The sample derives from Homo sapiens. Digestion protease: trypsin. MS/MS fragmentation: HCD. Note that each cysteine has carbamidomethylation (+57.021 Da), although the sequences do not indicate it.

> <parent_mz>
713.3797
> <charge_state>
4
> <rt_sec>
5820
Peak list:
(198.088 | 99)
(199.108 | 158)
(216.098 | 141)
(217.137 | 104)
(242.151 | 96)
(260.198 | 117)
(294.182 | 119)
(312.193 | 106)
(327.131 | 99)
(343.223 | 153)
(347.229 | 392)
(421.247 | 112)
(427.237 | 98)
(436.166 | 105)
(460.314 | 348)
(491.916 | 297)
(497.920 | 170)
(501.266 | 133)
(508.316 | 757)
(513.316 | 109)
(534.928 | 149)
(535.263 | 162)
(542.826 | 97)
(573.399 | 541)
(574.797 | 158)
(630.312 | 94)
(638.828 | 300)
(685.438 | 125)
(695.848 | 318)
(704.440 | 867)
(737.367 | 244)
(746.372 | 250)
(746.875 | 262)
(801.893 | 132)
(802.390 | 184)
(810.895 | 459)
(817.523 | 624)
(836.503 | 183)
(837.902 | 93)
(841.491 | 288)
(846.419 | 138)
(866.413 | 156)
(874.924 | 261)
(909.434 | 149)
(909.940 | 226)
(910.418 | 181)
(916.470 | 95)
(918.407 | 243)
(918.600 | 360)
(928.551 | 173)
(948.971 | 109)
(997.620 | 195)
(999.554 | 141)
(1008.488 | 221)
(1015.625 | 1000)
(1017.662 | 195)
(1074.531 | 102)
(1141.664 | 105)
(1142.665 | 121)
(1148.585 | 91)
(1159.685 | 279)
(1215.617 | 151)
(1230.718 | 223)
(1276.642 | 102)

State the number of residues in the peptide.
25 residues.

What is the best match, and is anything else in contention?
KRVESIQCFQNTEAGSPTIMLLSLK
How sure: 99%

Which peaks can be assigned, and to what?
1015.625 y9 | 704.440 y6 | 508.316 y9^2 | 817.523 y7 | 573.399 y5 | 810.895 b13^2 | 347.229 y3 | 460.314 y4 | 695.848 b11^2 | 638.828 b10^2 | 841.491 b7 | 1159.685 y11 | 746.875 b12^2 13C | 874.924 b15^2 | 746.372 b12^2 | 737.367 b12-H2O^2 | 909.940 b16-H2O^2 13C | 1230.718 y12 | 1008.488 b18-H2O^2 | 997.620 y9-H2O | 802.390 b13-NH3^2 | 497.920 b12^3 | 199.108 internal PT | 574.797 b9^2 | 866.413 b15-NH3^2 | 909.434 b16-H2O^2 | 216.098 internal NT | 846.419 b14^2 | 501.266 b8^2 | 801.893 b13-H2O^2 | 1142.665 y11-H2O 13C | 294.182 internal PTI-H2O | 260.198 y2 | 421.247 b7^2 | 513.316 b4 | 312.193 internal PTI | 436.166 internal QCF | 1141.664 y11-H2O | 1276.642 b10 | 198.088 internal NT-H2O | 542.826 y10-H2O^2 | 242.151 internal IQ | 630.312 b10-NH3^2 | 837.902 b14-NH3^2 | 1148.585 b9

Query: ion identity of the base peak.
m/z 1015.625 is identified as y9, representing the last 9 residues (PTIMLLSLK), charge 1+.

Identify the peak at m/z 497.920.
You are looking at b12^3 at m/z 497.920, which corresponds to the first 12 residues (KRVESIQCFQNT), charge 3+.